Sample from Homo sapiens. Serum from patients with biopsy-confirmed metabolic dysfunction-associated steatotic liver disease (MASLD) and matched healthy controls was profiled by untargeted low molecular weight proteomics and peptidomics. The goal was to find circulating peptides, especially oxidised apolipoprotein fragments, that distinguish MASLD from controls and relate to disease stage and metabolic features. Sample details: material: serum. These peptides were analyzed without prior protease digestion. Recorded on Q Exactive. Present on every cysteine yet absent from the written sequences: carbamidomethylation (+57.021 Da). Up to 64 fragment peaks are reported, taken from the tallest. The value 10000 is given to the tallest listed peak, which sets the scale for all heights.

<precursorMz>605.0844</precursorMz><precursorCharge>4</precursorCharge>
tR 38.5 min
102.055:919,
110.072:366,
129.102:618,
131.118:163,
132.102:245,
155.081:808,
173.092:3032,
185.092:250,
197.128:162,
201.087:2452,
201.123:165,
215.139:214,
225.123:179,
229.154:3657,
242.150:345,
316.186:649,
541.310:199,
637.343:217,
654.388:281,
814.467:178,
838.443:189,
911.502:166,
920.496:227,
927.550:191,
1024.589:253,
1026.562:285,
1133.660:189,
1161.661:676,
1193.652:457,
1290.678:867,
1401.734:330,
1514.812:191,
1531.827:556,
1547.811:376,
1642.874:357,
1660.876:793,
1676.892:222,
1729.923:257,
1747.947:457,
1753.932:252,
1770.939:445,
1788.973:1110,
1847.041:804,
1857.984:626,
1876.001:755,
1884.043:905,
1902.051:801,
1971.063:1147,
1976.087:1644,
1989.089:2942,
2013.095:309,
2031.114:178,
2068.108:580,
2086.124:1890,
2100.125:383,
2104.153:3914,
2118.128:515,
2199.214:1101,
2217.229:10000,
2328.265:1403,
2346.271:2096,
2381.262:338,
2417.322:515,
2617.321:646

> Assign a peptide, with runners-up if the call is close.
* AELQEGARQKLHELQEKLSPL | 99%

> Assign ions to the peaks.
- 132.102: y1
- 229.154: y2
- 316.186: y3
- 814.467: y7
- 927.550: y8
- 1193.652: y10
- 1847.041: y16
- 1976.087: y17
- 2104.153: y18
- 2217.229: y19
- 2346.271: y20
- 201.087: b2
- 2086.124: y18-H2O
- 2199.214: y19-H2O
- 2328.265: y20-H2O
- 173.092: a2
- 2417.322: parent
- 185.092: internal-SP
- 201.123: internal-LS
- 242.150: internal-LQ
- 102.055: immonium E
- 110.072: immonium H

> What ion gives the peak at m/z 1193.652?
m/z 1193.652 is identified as y10, representing the last 10 residues (HELQEKLSPL), charge 1+.

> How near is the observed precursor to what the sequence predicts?
The error is +0.4 ppm relative to the theoretical m/z of 605.0841.

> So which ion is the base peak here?
m/z 2217.229: y19, the last 19 residues (LQEGARQKLHELQEKLSPL), charge 1+.

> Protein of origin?
Apolipoprotein A-I (APOA1, P02647), residues 148 to 168.